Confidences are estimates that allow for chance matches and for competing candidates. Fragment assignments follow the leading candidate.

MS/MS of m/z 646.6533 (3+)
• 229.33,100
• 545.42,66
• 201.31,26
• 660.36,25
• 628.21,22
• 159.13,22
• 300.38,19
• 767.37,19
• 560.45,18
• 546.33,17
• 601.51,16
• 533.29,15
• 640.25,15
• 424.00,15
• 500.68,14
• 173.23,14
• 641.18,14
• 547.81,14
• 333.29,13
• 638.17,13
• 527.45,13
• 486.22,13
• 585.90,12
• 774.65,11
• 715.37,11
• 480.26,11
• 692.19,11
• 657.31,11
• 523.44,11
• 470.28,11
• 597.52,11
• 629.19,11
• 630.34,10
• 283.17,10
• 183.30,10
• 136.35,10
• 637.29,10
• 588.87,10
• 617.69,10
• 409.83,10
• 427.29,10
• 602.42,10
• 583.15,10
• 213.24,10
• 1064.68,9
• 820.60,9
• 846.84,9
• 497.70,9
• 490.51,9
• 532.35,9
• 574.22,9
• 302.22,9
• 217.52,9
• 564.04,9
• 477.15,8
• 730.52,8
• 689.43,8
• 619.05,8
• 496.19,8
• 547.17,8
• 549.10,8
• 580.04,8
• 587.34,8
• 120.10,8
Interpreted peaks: 333.29 (y3) | 545.42 (y5) | 660.36 (y6) | 424.00 (y7++) | 201.31 (b2) | 300.38 (b3) | 767.37 (b8) | 490.51 (b10++) | 229.33 (y2-NH3) | 173.23 (a2) | 159.13 (imm. W) | 546.33 (y5 isotope)
Call: ISVGSDADLVIWDPDSVK, carrying a sodium ion in place of a proton (+21.982 Da) at an undetermined site [probable]
From protein: Dihydropyrimidinase-related protein 2 (Dpysl2, O08553) | Taxon: Mus musculus | Neutral mass: 1936.938 Da

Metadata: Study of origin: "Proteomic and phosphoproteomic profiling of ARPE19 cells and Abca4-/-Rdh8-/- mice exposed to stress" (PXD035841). Organisms in this study: Homo sapiens and Mus musculus. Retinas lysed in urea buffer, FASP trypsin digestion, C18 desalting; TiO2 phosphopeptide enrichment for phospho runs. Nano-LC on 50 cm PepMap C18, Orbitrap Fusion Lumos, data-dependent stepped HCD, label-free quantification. The sample: genotype: Abca4-/-Rdh8-/- double knockout; material: retina. Protein cleavage by trypsin. MS instrument: Orbitrap Fusion Lumos | fragmentation: HCD. Low-resolution MS/MS; allow 0.5 m/z on fragment masses.